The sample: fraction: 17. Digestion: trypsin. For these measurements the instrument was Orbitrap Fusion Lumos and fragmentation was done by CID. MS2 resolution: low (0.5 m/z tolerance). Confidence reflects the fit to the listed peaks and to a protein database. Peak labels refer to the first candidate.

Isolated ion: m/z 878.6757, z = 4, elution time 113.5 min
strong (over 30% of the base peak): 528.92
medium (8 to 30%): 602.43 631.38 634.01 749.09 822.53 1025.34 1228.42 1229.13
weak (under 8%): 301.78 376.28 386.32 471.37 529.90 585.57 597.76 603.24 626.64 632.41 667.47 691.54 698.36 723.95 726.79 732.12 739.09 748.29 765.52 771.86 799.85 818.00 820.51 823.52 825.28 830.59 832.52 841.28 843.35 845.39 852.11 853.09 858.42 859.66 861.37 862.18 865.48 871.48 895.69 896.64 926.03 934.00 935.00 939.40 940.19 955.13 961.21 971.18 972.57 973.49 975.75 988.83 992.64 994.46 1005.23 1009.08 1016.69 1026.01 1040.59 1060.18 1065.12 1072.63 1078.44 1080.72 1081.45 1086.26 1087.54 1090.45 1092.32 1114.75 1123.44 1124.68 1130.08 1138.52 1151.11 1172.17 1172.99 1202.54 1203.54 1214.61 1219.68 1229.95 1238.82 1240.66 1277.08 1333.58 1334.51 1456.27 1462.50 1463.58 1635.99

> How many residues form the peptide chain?
25 residues long.

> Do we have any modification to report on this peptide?
Yes, the peptide has a TMT 6/10/11-plex tag on the N-terminus, carbamidomethylation on C4, a TMT 6/10/11-plex tag on K22 and a TMT 6/10/11-plex tag on K25.

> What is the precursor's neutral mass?
3510.674 Da [(m/z − 1.00728) × 4].

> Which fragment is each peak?
376.28 is y1 +K[+229.1629] | 602.43 is y3 +PE | 528.92 is y5^2 +PK[+229.1629] | 634.01 is y7^2 +PI | 691.54 is y8^2 +D | 749.09 is y9^2 +D | 822.53 is y10^2 +F | 1025.34 is y14^2 | 471.37 is b3 +[+229.1629]-AGL | 631.38 is b4 +C[+57.0215] | 843.35 is b6 +PD | 972.57 is b7 +E | 1087.54 is b8 +D | 1333.58 is b10 +DM | 1462.50 is b11 +E | 818.00 is b13^2 +GD | 861.37 is b14^2 +S | 935.00 is b15^2 +F | 1172.17 is b19^2 | 1228.42 is b20^2 +I | 603.24 is y3 isotope | 632.41 is b4 isotope | 973.49 is b7 isotope | 1463.58 is b11 isotope

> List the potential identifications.
[+229.1629]-AGLC[+57.0215]PDEDDMEGDSFFDDPIPK[+229.1629]PEK[+229.1629] (confidence 99%)

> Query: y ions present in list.
y1, y3, y5, y7, y8, y9, y10 and y14.

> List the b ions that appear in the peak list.
b3, b4, b6, b7, b8, b10, b11, b13, b14, b15, b19 and b20.